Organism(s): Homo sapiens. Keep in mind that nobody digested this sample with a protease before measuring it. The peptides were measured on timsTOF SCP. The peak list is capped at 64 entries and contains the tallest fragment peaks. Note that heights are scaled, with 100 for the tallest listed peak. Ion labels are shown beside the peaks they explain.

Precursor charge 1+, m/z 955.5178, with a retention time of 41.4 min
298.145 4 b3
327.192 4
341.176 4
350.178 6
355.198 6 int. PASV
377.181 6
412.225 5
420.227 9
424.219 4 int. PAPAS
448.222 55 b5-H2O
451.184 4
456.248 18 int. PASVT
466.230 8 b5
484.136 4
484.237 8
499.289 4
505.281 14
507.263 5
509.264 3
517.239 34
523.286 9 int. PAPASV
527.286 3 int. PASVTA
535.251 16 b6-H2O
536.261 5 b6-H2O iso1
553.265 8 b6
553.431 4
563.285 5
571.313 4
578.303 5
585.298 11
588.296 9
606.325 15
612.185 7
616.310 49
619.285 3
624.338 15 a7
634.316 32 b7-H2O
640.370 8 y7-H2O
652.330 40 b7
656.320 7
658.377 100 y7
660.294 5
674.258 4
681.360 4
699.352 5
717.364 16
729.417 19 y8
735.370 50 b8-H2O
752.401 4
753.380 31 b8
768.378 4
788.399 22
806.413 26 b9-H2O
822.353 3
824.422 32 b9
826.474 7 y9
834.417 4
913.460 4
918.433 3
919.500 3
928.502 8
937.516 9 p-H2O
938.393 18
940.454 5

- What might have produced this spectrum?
  - EPAPASVTAL, probability 99%

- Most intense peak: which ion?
  The signal at m/z 658.377 corresponds to y7, namely the last 7 residues (PASVTAL), charge 1+.

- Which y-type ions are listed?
  y7, y8 and y9.

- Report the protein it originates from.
  Heat shock factor protein 1 (HSF1, Q00613), residues 339 to 348.